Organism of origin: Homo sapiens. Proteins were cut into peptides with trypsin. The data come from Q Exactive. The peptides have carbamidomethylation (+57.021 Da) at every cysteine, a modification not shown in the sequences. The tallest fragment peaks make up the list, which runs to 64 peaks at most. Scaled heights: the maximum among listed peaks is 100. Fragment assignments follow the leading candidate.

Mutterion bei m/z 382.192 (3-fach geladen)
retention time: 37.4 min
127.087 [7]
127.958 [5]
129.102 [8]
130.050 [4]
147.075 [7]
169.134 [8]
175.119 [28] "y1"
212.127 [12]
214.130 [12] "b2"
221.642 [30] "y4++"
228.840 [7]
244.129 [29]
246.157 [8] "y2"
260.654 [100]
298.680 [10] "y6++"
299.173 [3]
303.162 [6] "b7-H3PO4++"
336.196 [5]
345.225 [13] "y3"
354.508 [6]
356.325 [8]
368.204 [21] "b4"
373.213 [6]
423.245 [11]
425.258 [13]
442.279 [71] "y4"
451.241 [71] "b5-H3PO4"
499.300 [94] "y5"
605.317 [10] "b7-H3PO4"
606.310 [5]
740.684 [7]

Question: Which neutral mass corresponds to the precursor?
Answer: Using (m/z − 1.00728) × 3, the mass is 1143.554 Da.

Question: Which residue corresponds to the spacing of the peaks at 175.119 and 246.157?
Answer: The spacing comes out at 71.038. That corresponds to alanine (A), residue mass 71.037.

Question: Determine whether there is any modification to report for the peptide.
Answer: Yes. Modification entry: phosphorylation on T5.

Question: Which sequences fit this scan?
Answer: RGPGT(+79.97)PGPVAR 99%

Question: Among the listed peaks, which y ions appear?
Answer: y1, y2, y3, y4, y5 and y6.

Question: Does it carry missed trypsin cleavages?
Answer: The peptide has 1, after R1.